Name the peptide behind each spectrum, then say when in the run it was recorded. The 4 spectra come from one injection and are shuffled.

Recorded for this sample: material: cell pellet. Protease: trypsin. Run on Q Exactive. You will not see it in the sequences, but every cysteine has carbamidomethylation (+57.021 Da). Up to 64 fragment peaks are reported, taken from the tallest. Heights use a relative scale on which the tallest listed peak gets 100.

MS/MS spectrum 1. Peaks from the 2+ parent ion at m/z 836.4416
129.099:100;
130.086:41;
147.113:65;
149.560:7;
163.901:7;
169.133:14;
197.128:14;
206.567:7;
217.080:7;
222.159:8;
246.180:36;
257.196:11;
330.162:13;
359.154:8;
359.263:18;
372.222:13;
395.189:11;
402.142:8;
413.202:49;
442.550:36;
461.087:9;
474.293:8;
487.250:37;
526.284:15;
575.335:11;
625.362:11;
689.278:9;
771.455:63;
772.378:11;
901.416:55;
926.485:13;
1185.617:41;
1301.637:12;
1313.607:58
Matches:
- KKDN[+0.9840]GEVEPVTDLVK (0.99)
Assignments:
130.09,y1-NH3
147.11,y1
169.13,internal-PV-CO
197.13,internal-PV
217.08,internal-TD
246.18,y2
257.20,b2
330.16,internal-TDL
359.15,internal-KDN[+0.9840]
359.26,y3
372.22,b3
413.20,internal-PVTD
474.29,y4
487.25,b4
526.28,internal-PVTDL
575.34,y5
771.46,y7
772.38,b7
901.42,b8
1185.62,y11
1313.61,b12
RT (min): 39.1

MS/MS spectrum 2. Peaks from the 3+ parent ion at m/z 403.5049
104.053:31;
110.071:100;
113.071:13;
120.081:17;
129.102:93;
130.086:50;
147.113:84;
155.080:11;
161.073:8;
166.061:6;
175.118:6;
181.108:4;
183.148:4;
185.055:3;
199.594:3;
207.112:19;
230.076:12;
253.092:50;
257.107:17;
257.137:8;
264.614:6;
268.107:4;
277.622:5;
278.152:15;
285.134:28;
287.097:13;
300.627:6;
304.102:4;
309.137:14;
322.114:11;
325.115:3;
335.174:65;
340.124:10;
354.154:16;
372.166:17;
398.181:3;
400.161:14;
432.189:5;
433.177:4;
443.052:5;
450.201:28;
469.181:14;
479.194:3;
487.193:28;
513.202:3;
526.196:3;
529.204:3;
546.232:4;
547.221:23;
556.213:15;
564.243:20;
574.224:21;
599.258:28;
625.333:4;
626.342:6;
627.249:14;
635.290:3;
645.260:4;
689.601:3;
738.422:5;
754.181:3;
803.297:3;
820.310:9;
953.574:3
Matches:
- SFHDSANN[+0.9840]GMK (0.99)
Assignments:
104.05,imm(M)
110.07,imm(H)
120.08,imm(F)
129.10,y1-H2O
130.09,y1-NH3
147.11,y1
207.11,a2
230.08,internal-NN[+0.9840]
253.09,internal-HD
257.14,internal-FH-CO
278.15,y2
285.13,internal-FH
287.10,internal-NN[+0.9840]G
322.11,internal-HDS-H2O
335.17,y3
340.12,internal-HDS
354.15,b3-H2O
372.17,b3
400.16,internal-FHD
432.19,y4-H2O
433.18,y4-NH3
450.20,y4
469.18,b4-H2O
479.19,y9-NH3^2
487.19,b4
546.23,a5
547.22,y5-NH3
556.21,b5-H2O
564.24,y5
574.22,b5
627.25,b6-H2O
645.26,b6
820.31,y8-NH3
RT (min): 22.0

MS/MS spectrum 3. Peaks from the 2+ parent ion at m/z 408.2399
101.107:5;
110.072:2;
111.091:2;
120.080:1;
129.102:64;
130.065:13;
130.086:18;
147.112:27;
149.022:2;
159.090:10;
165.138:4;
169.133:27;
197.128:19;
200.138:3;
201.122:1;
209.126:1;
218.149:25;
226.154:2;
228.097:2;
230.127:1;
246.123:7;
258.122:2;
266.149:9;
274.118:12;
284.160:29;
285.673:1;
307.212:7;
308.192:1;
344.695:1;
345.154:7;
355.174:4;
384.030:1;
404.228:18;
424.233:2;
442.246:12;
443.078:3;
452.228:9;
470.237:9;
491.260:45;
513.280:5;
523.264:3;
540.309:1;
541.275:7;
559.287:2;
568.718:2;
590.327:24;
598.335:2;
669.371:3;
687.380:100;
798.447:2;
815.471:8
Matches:
- KPVSWAK (0.99)
Assignments:
101.11,a1
129.10,y1-H2O
130.09,y1-NH3
147.11,y1
159.09,imm(W)
169.13,internal-PV-CO
197.13,internal-PV
200.14,y2-H2O
201.12,y2-NH3
209.13,b2-NH3
218.15,y2
226.15,b2
230.13,internal-WA-CO
246.12,internal-SW-CO
258.12,internal-WA
266.15,internal-PVS-H2O
274.12,internal-SW
284.16,internal-PVS
307.21,b3-H2O
345.15,internal-SWA
404.23,y3
470.24,internal-PVSW
491.26,y4
541.28,internal-PVSWA
590.33,y5
598.34,b5
669.37,b6
687.38,y6
815.47,parent
RT (min): 21.9

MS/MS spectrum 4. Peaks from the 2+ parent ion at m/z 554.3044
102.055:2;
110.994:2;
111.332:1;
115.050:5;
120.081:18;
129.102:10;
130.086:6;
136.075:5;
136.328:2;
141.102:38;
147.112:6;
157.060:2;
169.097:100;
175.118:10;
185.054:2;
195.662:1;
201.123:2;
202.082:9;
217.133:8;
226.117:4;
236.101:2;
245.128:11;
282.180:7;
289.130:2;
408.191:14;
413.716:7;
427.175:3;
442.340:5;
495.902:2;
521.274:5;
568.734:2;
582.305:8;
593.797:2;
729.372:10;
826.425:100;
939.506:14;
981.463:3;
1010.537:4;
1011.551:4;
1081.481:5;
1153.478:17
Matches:
- PALPFYIMR (0.99)
Assignments:
120.08,imm(F)
136.08,imm(Y)
141.10,a2
169.10,b2
175.12,y1
217.13,internal-PF-CO
245.13,internal-PF
282.18,b3
289.13,y2-NH3
408.19,internal-PFY
413.72,y6^2
521.27,internal-LPFY
582.31,y4
729.37,y5
826.43,y6
939.51,y7
1010.54,y8
RT (min): 66.3